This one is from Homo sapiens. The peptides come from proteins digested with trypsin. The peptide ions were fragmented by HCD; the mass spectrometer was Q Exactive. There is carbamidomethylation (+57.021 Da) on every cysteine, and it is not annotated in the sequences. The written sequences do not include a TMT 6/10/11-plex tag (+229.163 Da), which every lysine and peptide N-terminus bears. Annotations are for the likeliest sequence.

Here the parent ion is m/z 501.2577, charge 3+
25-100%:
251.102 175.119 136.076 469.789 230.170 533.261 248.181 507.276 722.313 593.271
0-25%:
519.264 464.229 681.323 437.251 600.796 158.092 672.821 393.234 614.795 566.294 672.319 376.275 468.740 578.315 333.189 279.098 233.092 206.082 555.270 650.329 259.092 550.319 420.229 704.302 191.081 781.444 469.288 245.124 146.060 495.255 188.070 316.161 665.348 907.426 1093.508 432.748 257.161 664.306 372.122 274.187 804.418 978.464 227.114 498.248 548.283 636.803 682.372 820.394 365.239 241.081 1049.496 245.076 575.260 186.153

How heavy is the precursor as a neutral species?
1500.751 Da, where the mass equals 3 times (m/z − 1.00728).

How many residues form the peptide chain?
It has 10 residues.

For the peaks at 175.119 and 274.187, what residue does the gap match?
The peaks are 99.068 apart, matching valine (V) with residue mass 99.068.

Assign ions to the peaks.
| m/z | ion |
|---|---|
| 136.076 | imm(Y) |
| 158.092 | y1-NH3 |
| 175.119 | y1 |
| 230.170 | intact tag |
| 245.076 | int DE |
| 257.161 | y2-NH3 |
| 274.187 | y2 |
| 365.239 | a1 |
| 393.234 | b1 |
| 420.229 | y3-NH3 |
| 437.251 | y3 |
| 468.740 | b6²⁺ |
| 495.255 | p-H2O³⁺ |
| 498.248 | y8²⁺ |
| 507.276 | b2 |
| 533.261 | b7²⁺ |
| 548.283 | y4-H2O |
| 550.319 | a3 |
| 555.270 | y9²⁺ |
| 566.294 | y4 |
| 578.315 | b3 |
| 614.795 | b8²⁺ |
| 665.348 | b4 |
| 681.323 | y5 |
| 804.418 | b5-NH3 |
| 820.394 | y6-NH3 |
| 907.426 | y7-NH3 |
| 978.464 | y8-NH3 |

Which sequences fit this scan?
YNASRDEYVR
Confidence: 99%

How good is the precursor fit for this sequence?
The calculated m/z comes out at 501.2581, for an error of -0.7 ppm.

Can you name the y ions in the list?
y1, y2, y3, y4, y5, y8 and y9.